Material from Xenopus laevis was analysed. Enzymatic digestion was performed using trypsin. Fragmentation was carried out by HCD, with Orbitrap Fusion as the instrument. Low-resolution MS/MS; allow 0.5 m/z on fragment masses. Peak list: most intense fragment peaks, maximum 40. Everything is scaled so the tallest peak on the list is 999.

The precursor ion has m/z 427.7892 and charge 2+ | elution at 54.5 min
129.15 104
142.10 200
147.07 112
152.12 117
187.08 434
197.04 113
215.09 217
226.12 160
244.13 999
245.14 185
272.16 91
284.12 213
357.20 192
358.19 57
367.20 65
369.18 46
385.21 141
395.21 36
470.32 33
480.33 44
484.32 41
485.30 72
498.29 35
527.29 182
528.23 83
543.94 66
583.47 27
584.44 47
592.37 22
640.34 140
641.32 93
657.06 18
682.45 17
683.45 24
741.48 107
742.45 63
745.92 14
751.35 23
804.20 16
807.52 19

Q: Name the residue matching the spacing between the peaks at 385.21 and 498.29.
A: The gap is 113.08, which matches leucine or isoleucine (L/I), residue mass 113.08.

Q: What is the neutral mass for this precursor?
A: 853.564 Da = 2 × (m/z − 1.00728).

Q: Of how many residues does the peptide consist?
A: A total of 8 residues.

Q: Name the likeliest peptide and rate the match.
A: LTLGIIPK
Probability: 99%

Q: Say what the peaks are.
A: 244.13 [y2], 187.08 [a2], 215.09 [b2], 357.20 [y3], 527.29 [y5], 226.12 [y2-H2O], 385.21 [b4], 640.34 [y6], 197.04 [b2-H2O], 147.07 [y1], 741.48 [y7], 129.15 [y1-H2O], 528.23 [y5 iso1], 367.20 [b4-H2O], 742.45 [y7 iso1], 358.19 [y3 iso1], 480.33 [b5-H2O], 498.29 [b5], 583.47 [a6]

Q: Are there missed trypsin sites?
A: None.